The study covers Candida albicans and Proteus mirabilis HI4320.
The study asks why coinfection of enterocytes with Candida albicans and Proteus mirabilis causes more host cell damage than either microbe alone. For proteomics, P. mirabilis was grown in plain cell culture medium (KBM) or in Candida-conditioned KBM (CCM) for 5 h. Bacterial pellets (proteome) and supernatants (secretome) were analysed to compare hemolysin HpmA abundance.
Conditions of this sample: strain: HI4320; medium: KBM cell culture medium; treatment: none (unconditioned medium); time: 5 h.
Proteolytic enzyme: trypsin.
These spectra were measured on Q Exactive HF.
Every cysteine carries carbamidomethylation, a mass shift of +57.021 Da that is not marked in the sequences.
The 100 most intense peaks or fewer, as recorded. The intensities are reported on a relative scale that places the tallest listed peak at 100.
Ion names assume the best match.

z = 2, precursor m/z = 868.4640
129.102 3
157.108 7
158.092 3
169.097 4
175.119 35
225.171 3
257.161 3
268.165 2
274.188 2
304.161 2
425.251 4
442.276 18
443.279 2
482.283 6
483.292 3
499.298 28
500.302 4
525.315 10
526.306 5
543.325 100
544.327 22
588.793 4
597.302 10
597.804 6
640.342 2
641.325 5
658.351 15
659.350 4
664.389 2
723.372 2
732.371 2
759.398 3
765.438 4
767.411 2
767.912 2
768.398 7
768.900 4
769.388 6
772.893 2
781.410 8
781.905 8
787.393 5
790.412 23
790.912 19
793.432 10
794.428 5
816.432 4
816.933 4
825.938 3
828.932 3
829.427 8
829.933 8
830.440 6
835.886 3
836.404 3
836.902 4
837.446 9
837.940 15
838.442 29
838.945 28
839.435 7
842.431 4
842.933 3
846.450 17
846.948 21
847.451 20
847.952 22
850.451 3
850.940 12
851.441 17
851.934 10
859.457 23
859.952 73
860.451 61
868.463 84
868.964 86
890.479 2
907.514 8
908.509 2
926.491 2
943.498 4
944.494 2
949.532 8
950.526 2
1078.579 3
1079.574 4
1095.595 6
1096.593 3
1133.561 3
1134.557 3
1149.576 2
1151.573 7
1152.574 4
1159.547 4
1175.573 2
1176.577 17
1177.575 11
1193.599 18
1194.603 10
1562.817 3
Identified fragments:
mz,ion
175.12,y1 +R
274.19,y2 +V
442.28,y4 +PA
543.33,y5 +T
658.35,y6 +D
787.39,y7 +E
943.50,y8 +R
790.41,y14^2
664.39,b6
793.43,b7 +E
949.53,b8 +R
1078.58,b9 +E
1193.60,b10 +D
597.30,b10^2
781.41,b14^2
157.11,y1-H2O
158.09,y1-NH3
257.16,y2-NH3
425.25,y4-NH3
525.32,y5-H2O
640.34,y6-H2O
641.33,y6-NH3
769.39,y7-H2O
1176.58,b10-NH3
588.79,b10-NH3^2
772.89,b14-NH3^2
765.44,a7
859.46,p-H2O^2
859.95,p-NH3^2
868.46,p^2
169.10,int. PA
268.17,int. PAV
443.28,y4 iso1
544.33,y5 iso1
597.80,b10^2 iso1
659.35,y6 iso1
781.91,b14^2 iso1
790.91,y14^2 iso1
860.45,p-NH3^2 iso1
868.96,p^2 iso1
944.49,y8 iso1
1079.57,b9 iso1
1177.58,b10-NH3 iso1
1194.60,b10 iso1
Best hit: RIGHTVEREDTPAVR
Reliability: near certain, 99%
Modified residues: none | Elemental formula: C72H122N26O24 | Calculated monoisotopic mass: 1734.9125 Da | Mass error: +0.5 ppm | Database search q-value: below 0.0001 | Protein's organism: Proteus mirabilis | Stretches of unproven order: I2-V6, P12-A13